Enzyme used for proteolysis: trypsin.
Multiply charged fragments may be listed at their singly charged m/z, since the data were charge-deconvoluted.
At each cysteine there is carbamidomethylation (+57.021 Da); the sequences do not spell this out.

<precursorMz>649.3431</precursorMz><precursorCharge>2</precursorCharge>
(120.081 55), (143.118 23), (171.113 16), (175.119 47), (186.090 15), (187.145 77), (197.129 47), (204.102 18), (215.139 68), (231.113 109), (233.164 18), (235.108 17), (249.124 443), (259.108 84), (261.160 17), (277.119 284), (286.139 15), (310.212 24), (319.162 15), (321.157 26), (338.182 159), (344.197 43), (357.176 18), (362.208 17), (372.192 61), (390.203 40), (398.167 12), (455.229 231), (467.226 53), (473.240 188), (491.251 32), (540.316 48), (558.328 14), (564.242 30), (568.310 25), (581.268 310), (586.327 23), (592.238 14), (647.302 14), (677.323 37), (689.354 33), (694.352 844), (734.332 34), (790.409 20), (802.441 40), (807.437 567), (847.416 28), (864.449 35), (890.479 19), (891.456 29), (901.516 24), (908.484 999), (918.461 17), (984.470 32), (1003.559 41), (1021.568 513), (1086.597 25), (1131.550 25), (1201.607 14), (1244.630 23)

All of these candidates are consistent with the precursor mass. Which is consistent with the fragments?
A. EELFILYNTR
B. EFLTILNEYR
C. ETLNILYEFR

B, i.e. EFLTILNEYR.

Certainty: 99%
Ions assigned: y1 (175.12); y2 (338.18); y3 (467.23); y4 (581.27); y5 (694.35); y6 (807.44); y7 (908.48); y8 (1021.57); b2 (277.12); b3 (390.20); b4 (491.25); y2-NH3 (321.16); y4-NH3 (564.24); y5-NH3 (677.32); y6-NH3 (790.41); y7-H2O (890.48); y7-NH3 (891.46); y8-H2O (1003.56); b2-H2O (259.11); b3-H2O (372.19); b4-H2O (473.24); b5-H2O (586.33); a2 (249.12); a3 (362.21); internal LT-CO (187.15); internal LT-H2O (197.13); internal LT (215.14); internal FL-CO (233.16); internal FL (261.16); internal LNE (357.18); imm. F (120.08)